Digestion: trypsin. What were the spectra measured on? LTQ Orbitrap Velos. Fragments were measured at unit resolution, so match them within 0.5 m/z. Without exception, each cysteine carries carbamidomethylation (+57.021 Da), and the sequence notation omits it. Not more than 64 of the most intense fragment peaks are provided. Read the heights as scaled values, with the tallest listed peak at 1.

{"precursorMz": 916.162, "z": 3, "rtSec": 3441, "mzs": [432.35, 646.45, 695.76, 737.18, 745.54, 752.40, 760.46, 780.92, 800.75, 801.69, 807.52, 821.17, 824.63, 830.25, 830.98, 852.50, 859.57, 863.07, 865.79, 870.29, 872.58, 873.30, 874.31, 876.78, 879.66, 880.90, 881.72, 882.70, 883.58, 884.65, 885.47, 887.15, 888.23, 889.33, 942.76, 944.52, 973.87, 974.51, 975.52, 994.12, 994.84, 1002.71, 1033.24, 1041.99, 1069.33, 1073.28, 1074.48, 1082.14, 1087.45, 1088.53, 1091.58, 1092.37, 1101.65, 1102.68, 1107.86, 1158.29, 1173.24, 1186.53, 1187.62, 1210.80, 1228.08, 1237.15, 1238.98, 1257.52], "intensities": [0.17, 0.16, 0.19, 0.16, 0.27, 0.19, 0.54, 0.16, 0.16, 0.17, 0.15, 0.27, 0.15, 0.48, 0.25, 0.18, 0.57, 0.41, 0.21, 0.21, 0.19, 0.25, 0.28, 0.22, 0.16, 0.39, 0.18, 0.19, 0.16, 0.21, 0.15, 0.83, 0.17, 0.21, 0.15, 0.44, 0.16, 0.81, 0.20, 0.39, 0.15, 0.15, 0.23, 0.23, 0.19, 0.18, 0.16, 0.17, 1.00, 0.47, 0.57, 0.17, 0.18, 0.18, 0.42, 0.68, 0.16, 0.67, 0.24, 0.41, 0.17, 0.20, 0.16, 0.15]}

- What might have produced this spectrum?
  GLVGPLEAHKEGSVDAVLDVNLTGTVR, 99%

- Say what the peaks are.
  432.35 y4; 646.45 y6; 745.54 b15++; 760.46 y7; 780.92 b16++; 807.52 y23+++; 830.25 b17++; 859.57 y8; 873.30 y17++; 874.31 b9; 887.15 b18++; 944.52 b19++; 974.51 y9; 975.52 y9 M+1; 994.12 b20++; 1087.45 y10; 1088.53 y10 M+1; 1107.86 b22++; 1158.29 b23++; 1186.53 y11 or b24++; 1210.80 y23++; 1237.15 b25++; 1238.98 y24++; 1257.52 y12

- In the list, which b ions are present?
  b9, b15, b16, b17, b18, b19, b20, b22, b23 and b25.

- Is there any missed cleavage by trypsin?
  1, on the C-terminal side of K10.

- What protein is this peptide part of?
  Hydroxysteroid 17-beta dehydrogenase 1 (HSD17B1, G3MXL9), residues 95 to 121 (shared; other genes: 2).

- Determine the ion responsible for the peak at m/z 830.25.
  Peak m/z 830.25 -> b17++: the first 17 residues (GLVGPLEAHKEGSVDAV), charge 2+.